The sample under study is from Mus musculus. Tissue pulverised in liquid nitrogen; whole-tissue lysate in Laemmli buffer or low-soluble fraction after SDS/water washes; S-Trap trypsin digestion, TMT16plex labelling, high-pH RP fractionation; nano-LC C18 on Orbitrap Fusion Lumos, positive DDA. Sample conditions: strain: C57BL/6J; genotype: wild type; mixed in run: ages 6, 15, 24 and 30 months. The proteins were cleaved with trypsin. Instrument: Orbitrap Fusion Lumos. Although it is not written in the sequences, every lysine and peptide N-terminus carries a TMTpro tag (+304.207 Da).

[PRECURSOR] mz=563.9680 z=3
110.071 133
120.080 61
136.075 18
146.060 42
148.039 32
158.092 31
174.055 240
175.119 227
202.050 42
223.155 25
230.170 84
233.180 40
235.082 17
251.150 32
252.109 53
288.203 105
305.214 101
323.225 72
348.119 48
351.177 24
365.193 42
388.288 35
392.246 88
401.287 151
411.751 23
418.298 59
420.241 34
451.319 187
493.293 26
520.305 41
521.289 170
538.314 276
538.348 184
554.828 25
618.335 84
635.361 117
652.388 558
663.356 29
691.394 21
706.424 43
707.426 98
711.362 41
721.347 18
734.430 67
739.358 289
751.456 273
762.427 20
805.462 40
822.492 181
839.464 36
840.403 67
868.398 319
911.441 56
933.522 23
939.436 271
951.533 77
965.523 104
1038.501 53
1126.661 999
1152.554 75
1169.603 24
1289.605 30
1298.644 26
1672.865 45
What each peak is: {"175.119": "y1", "288.203": "y2", "401.287": "y3", "538.348": "y4", "652.388": "y5", "751.456": "y6", "822.492": "y7", "411.751": "y7++", "951.533": "y8", "1169.603": "y9", "1298.644": "y10", "392.246": "b1", "521.289": "b2", "739.358": "b3", "868.398": "b4", "939.436": "b5", "1038.501": "b6", "1152.554": "b7", "1289.605": "b8", "158.092": "y1-NH3", "635.361": "y5-NH3", "734.430": "y6-NH3", "805.462": "y7-NH3", "933.522": "y8-H2O", "721.347": "b3-H2O", "493.293": "a2", "711.362": "a3", "840.403": "a4", "911.441": "a5", "223.155": "internal HL-CO", "251.150": "internal HL", "252.109": "internal NH", "348.119": "internal EW(+31.99)", "351.177": "internal VNH", "365.193": "internal NHL", "110.071": "imm(H)", "305.214": "whole tag"}
Peptide: SEW(+31.99)EAVNHLLR [0.90]
Theoretical neutral mass: 1688.8807 Da
Precursor mass error: +0.9 ppm
Intensity explained: 59%
From protein: Dystrophin (Dmd, P11531)
Protein's organism: Mus musculus
Residues the ladder does not order: none